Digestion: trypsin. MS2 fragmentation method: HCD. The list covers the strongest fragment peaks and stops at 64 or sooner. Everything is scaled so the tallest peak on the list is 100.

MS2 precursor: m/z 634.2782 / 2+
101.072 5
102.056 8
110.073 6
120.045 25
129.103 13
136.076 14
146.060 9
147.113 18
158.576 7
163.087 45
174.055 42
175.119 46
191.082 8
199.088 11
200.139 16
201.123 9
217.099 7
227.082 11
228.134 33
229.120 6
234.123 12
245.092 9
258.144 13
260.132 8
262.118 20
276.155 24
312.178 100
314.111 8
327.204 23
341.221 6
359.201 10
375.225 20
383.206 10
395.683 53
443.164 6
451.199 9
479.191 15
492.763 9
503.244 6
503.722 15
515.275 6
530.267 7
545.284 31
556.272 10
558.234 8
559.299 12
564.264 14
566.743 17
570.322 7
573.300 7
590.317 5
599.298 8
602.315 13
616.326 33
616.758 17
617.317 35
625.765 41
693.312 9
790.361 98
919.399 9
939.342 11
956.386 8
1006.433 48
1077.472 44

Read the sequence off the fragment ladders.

The precursor's neutral mass is 1266.542 Da, given m/z 634.2782 and charge 2+.

Take water plus a proton (19.018) as the start and read the y series from the C-terminus:
y1 175.119: +156.101 = R
y2 312.178: +137.059 = H
y4 564.264: +252.086 = a gap consistent with D + H
y5 693.312: +129.048 = E
y6 790.361: +97.049 = P
y7 919.399: +129.038 = E
y8 1006.433: +87.034 = S
y9 1077.472: +71.039 = A
The last y ion falls 190.08 short of MH+, which corresponds to W(+3.99)

Take a proton (1.007) as the start and read the b series from the N-terminus:
b2 262.118: +261.111 = a gap consistent with F + N
b? 956.386: +694.268 = a gap that this step does not resolve
Interval from the last b ion to the full peptide (MH+ less H2O): 293.15 = a gap consistent with H + R

Partial sequence: W[Trp->Kynurenin]ASEPE[252.086 Da]HR.

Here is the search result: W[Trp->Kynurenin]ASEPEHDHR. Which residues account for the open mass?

The gap of 252.086 is HD, calculated 252.086.
The whole peptide comes to 1266.538 Da, against 1266.542 measured.

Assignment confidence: good, 90%
Annotation:
102.056 → immonium E
110.073 → immonium H
163.087 → a1
175.119 → y1
234.123 → a2
262.118 → b2
312.178 → y2
395.683 → y6^2
451.199 → y7-18^2
479.191 → internal PEHD
503.722 → y8^2
564.264 → y4
625.765 → prec-17^2
693.312 → y5
790.361 → y6
919.399 → y7
956.386 → b8
1006.433 → y8
1077.472 → y9